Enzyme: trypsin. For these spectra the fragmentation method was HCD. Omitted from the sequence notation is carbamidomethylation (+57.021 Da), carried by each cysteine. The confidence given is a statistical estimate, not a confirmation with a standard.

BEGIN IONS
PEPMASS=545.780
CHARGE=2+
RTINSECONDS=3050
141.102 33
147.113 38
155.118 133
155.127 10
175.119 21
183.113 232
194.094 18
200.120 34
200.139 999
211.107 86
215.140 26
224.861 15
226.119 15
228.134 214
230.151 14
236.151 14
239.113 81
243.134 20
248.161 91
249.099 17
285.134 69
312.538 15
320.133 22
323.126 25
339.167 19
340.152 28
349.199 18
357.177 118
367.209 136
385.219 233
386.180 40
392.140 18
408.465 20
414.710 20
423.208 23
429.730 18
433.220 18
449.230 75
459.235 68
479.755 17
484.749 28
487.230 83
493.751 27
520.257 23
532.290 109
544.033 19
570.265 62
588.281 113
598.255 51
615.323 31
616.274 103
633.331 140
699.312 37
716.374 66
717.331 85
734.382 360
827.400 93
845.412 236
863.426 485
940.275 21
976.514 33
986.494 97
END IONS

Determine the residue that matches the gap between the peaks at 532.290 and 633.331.
The match is threonine (T): gap 101.041, residue mass 101.048.

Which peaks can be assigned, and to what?
147.113: y1
200.139: a2
211.107: b2-NH3
215.140: int LE-CO
228.134: b2
230.151: y2-H2O
239.113: int HT
243.134: int LE
248.161: y2
285.134: int FH
339.167: b3-H2O
340.152: b3-NH3
357.177: b3
367.209: y3-H2O
385.219: y3
386.180: int TFH
423.208: y7-H2O++
479.755: y8-H2O++
487.230: int TTFH
532.290: y4
615.323: y5-H2O
633.331: y5
716.374: y6-H2O
734.382: y6
845.412: y7-H2O
863.426: y7
976.514: y8

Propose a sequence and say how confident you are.
1. NLETTFHTK (confidence 0.99)

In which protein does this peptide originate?
Putative oligopeptide transport system ATP-binding protein (appD, Q6ML33, Bdellovibrio bacteriovorus), residues 11 to 19.

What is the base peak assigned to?
m/z 200.139 corresponds to a2, i.e. the first 2 residues (NL), charge 1+, minus CO.